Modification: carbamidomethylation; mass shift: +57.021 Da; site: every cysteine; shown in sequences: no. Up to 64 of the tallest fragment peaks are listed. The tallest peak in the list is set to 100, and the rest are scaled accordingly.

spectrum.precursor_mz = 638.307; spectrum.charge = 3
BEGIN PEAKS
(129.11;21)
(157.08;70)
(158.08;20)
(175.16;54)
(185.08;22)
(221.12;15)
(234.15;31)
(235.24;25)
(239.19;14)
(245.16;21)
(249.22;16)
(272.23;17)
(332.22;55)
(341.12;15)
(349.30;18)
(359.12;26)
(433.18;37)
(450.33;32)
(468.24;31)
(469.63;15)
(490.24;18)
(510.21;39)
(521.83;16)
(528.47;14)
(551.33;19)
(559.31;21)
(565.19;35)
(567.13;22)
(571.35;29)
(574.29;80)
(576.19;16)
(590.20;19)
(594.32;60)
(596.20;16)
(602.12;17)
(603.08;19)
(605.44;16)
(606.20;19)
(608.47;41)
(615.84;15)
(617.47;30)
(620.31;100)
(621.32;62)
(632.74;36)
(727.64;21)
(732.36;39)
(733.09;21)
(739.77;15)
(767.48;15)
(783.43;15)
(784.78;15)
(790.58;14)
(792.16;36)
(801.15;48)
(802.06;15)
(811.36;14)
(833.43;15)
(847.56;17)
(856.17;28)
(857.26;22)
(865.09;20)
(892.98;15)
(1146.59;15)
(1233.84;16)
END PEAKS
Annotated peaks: 129.11 -> y(1)-H2O | 157.08 -> a(2) | 185.08 -> b(2) | 234.15 -> y(2) | 433.18 -> b(8)++ or b(4)-NH3 | 450.33 -> b(4) | 468.24 -> y(4) | 551.33 -> b(5) | 596.20 -> y(5) | 617.47 -> y(11)++ | 632.74 -> prec-H2O+++ | 732.36 -> y(13)++ | 767.48 -> b(7) | 801.15 -> y(14)++ | 811.36 -> y(7) | 865.09 -> y(15)++ | 1146.59 -> y(10)
Top candidate: ALQHTESPSETNKPHSK and a sodium ion in place of a proton (+21.982 Da), position not fixed by the fragments, probability 0.90
Taxon: Homo sapiens

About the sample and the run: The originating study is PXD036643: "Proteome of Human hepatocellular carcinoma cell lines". In terms of species, the sample is from Homo sapiens. Recorded for this sample: run type: fraction series; strain: HCCLM3; material: cultured cells; health: hepatocellular carcinoma; medium: DMEM with 10% fetal bovine serum; extract: whole-cell lysate tryptic peptides, high-pH reversed-phase fractionated; fraction: 1. enzyme=trypsin. The instrument was Q Exactive HF, and the fragmentation method was HCD. Fragment m/z values are accurate only to about 0.5.